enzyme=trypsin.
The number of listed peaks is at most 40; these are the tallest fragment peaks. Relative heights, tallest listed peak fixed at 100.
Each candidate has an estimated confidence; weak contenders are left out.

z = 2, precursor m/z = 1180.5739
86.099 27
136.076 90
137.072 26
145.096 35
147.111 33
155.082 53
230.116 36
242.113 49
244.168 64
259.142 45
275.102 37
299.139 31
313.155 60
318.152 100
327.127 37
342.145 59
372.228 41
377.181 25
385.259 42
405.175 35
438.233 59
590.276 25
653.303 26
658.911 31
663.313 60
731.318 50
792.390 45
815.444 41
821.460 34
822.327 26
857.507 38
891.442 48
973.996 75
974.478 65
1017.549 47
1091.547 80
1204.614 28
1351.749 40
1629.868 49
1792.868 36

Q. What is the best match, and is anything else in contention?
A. YYSPGYPNTLLEAVEQYQPK
Confidence: very strong, 99%
Alternatives: -

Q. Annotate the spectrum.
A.
ion	m/z
y1	147.111
y2	244.168
y3	372.228
y6	792.390
y7	891.442
y9	1091.547
y10	1204.614
y14	1629.868
y14^2	815.444
y15	1792.868
y17^2	973.996
y18^2	1017.549
b2	327.127
b6	731.318
a2	299.139
int. PG	155.082
int. SPG	242.113
int. PNT	313.155
int. PGY	318.152
int. YSPG	405.175
Imm-L/I	86.099
Imm-Y	136.076

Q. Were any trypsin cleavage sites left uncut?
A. Zero.

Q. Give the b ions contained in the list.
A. b2 and b6.

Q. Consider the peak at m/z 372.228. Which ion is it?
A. Assignment for m/z 372.228: y3, i.e. the last 3 residues (QPK), charge 1+.

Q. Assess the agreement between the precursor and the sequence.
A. By calculation the m/z is 1180.5759, which means an error of -1.7 ppm.